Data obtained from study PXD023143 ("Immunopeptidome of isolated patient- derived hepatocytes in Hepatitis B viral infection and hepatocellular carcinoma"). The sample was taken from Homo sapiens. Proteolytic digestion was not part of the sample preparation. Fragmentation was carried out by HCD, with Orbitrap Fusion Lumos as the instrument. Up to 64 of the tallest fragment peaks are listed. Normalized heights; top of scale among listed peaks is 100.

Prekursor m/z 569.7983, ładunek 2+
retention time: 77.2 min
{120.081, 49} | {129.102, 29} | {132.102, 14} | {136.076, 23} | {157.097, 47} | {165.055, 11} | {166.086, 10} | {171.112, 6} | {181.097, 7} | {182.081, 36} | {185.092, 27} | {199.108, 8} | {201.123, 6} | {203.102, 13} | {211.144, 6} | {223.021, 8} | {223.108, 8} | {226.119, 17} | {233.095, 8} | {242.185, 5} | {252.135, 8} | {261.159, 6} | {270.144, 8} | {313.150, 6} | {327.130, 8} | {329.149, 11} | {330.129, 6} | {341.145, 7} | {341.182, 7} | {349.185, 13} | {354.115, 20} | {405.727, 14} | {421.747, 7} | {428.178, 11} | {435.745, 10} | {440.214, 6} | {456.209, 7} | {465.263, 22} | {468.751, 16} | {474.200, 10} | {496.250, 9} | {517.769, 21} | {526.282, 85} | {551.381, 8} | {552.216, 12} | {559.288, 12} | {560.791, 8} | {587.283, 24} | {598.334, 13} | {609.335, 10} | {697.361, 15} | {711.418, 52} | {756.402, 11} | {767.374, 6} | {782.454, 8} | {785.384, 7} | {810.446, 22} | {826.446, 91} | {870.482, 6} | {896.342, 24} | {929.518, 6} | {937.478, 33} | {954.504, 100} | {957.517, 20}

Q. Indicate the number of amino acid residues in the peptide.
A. The peptide is 9 residues long.

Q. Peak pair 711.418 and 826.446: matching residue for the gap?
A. The observed gap, 115.028, agrees with the residue mass of aspartate (D), 115.027.

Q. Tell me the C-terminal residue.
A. Y = tyrosine.

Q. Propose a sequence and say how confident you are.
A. SPQDLRLFY
Probability correct: 99%

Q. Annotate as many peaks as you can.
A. 120.081: Imm-F; 136.076: Imm-Y; 157.097: a2; 182.081: y1; 185.092: b2; 226.119: internal PQ; 261.159: internal LF; 313.150: b3; 329.149: y2; 341.145: internal PQD; 349.185: b6++; 405.727: b7++; 428.178: b4; 468.751: y7-H2O++; 517.769: y8-NH3++; 526.282: y8++; 560.791: prec-H2O++; 598.334: y4; 697.361: b6; 711.418: y5; 782.454: a7; 810.446: b7; 826.446: y6; 929.518: a8; 937.478: y7-NH3; 954.504: y7; 957.517: b8

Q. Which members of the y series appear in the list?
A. y1, y2, y4, y5, y6, y7 and y8.